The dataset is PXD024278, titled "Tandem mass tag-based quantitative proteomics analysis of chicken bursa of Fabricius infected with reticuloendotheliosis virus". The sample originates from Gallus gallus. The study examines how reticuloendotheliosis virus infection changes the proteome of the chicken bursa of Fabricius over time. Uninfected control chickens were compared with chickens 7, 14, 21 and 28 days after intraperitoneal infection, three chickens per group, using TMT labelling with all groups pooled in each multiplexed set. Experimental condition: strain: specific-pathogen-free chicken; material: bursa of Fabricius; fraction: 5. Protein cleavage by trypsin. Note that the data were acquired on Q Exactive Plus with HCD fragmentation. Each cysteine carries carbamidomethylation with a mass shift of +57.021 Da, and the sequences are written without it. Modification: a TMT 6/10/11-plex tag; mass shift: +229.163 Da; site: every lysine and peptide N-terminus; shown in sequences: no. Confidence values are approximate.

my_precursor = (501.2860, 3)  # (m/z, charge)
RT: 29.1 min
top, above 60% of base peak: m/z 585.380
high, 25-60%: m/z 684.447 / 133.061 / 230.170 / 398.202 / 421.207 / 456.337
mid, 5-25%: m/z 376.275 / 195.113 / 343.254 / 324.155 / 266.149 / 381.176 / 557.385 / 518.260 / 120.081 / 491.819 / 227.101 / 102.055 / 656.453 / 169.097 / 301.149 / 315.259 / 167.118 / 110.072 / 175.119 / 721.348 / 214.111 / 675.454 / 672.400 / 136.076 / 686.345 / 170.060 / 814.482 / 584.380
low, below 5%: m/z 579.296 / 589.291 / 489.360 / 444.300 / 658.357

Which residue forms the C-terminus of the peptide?
Asparagine, written N.

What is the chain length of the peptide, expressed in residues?
It has 12 residues.

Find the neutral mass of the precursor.
The expression (m/z − 1.00728) × 3 evaluates to 1500.836 Da.

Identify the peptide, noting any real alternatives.
1. LIEVPPPEPPAN (99%)

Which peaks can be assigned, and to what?
133.061 y1; 301.149 y3; 398.202 y4; 721.348 y7; 343.254 b1; 456.337 b2; 585.380 b3; 684.447 b4; 381.176 y4-NH3; 315.259 a1; 557.385 a3; 656.453 a4; 167.118 internal-PP-CO; 169.097 internal-PA; 195.113 internal-PP; 227.101 internal-PE; 266.149 internal-PPA; 324.155 internal-PPE; 421.207 internal-PPPE; 518.260 internal-PPPEP; 102.055 immonium E; 230.170 intact tag